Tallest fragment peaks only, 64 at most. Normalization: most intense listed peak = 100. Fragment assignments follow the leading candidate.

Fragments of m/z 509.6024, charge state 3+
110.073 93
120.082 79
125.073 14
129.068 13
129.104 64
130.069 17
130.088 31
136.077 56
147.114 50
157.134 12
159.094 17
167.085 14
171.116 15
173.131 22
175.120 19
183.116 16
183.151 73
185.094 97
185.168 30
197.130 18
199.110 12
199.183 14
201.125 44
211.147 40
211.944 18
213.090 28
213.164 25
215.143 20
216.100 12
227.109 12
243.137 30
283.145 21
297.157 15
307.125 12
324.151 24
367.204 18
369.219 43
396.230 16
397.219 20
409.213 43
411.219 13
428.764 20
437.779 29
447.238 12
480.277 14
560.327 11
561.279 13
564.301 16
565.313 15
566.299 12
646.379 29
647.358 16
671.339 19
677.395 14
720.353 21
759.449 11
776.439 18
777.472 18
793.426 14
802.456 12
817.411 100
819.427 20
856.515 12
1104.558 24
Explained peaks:
y1 147.114
y3 447.238
y4 560.327
y5 720.353
y6 817.411
y6++ 409.213
y9 1104.558
b2 213.090
y1-H2O 129.104
y1-NH3 130.088
a2 185.094
imm(H) 110.073
imm(Y) 136.077
Sequence: DPPLSSIPC(+57.02)LHYK, 0.99
Modifications: carbamidomethylation on C9 | Chemical formula: C69H107N17O20S | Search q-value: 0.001 | Source protein: Microprocessor complex subunit DGCR8 (DGCR8, Q8WYQ5) | Position in protein: 344-356 | Cleavage: one end was not made by the enzyme

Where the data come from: The sample was prepared from Homo sapiens. Cleavage enzyme: trypsin. Peptides were fragmented with HCD and the spectra were recorded on Q Exactive.